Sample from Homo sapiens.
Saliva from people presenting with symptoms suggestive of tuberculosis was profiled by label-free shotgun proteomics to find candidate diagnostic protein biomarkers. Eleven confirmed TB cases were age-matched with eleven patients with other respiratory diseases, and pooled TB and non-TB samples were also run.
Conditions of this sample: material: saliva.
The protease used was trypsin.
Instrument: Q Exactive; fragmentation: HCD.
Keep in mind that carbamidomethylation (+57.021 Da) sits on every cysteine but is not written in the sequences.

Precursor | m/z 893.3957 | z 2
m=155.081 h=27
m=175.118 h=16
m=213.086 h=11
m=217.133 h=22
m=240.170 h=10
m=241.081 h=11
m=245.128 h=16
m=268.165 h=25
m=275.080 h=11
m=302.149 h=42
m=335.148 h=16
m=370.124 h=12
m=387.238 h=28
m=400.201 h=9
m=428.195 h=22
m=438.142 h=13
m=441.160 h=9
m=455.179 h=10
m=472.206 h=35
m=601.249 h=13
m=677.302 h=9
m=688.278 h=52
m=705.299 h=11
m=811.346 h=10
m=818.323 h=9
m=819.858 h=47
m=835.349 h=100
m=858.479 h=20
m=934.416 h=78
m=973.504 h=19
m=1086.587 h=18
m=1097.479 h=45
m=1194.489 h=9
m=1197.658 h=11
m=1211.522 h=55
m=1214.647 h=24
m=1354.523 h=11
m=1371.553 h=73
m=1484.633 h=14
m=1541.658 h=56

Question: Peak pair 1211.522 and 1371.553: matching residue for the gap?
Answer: Delta = 160.031; match: cysteine (C) with carbamidomethylation (residue mass 160.031).

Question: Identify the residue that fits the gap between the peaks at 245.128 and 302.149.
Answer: Observed difference: 57.021. Matching residue: glycine (G). Residue mass: 57.021.

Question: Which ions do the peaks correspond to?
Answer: y1 at 175.118; y2 at 335.148; y3 at 472.206; y4 at 601.249; y5 at 688.278; y6 at 835.349; y7 at 934.416; y8 at 1097.479; y9 at 1211.522; y10 at 1371.553; y11 at 1484.633; y12 at 1541.658; y13 2+ at 819.858; b2 at 245.128; b3 at 302.149; y3-NH3 at 455.179; y6-NH3 at 818.323; y9-NH3 at 1194.489; y10-NH3 at 1354.523; y13-NH3 2+ at 811.346; a2 at 217.133; internal-PG at 155.081; internal-PGL at 268.165; internal-CN at 275.080; internal-PGLC at 428.195; internal-CNY at 438.142; internal-PGLCNY at 705.299

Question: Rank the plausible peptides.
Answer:
  FPGLCNYVFSEHCR: 99%

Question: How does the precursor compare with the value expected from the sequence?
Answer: By calculation the m/z is 893.3954, which means an error of +0.3 ppm.